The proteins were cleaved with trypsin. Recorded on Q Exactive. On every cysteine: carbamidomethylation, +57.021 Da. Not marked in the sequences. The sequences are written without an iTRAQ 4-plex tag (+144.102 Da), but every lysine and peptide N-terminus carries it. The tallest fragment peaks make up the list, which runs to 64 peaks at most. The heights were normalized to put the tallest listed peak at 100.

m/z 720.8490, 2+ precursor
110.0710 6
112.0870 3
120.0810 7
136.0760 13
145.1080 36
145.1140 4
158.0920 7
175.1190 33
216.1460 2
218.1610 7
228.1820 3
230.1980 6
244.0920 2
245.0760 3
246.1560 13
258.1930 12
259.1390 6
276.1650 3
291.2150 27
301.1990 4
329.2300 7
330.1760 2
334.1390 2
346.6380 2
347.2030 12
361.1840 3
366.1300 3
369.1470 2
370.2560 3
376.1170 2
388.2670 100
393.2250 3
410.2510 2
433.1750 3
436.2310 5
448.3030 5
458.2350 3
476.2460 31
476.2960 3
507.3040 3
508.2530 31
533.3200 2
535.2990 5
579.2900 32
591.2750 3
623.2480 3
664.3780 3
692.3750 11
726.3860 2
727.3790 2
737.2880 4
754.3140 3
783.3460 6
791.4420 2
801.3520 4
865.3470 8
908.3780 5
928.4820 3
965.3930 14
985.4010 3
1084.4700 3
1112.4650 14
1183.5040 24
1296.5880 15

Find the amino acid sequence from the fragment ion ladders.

Since the precursor at m/z 720.8490 has charge 2+, its neutral mass is 1439.683 Da.

The y series is read from the C-terminus and starts from water plus a proton (19.018):
y1 175.1190: +156.1012 = R
y2 276.1650: +101.0460 = T
y3 347.2030: +71.0380 = A
y4 476.2460: +129.0430 = E
y5 591.2750: +115.0290 = D
y? 908.3780: +317.1030 = possibly M + W
y? 965.3930: +57.0150 = G
y? 1112.4650: +147.0720 = F
y? 1183.5040: +71.0390 = A
Remaining mass between the last y ion and MH+: 257.19 = L/I with the terminal +144.10

b fragments, read from the N-terminus, starting with one proton (1.007):
b1 258.1930: +257.1857 = L/I with the terminal +144.10
b2 329.2300: +71.0370 = A
b3 476.2960: +147.0660 = F
b4 533.3200: +57.0240 = G

Combined: LAFG[317.1030]DEATR. These steps give only the mass of each gap. Any L could be I.

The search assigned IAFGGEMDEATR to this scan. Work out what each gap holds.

GEM accounts for the 317.1030 gap (calc. 317.105).
The whole peptide comes to 1439.684 Da, against 1439.683 measured.

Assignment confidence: confident
What each peak is:
* 175.1190 = y_1
* 276.1650 = y_2
* 347.2030 = y_3
* 476.2460 = y_4
* 591.2750 = y_5
* 908.3780 = y_8
* 965.3930 = y_9
* 1112.4650 = y_10
* 1183.5040 = y_11
* 258.1930 = b_1
* 329.2300 = b_2
* 476.2960 = b_3
* 533.3200 = b_4
* 158.0920 = y_1-NH3
* 259.1390 = y_2-NH3
* 330.1760 = y_3-NH3
* 458.2350 = y_4-H2O
* 230.1980 = a_1
* 448.3030 = a_3
* 244.0920 = internal GGE
* 376.1170 = internal EMD
* 112.0870 = imm. R-NH3
* 120.0810 = imm. F
* 145.1080 = whole tag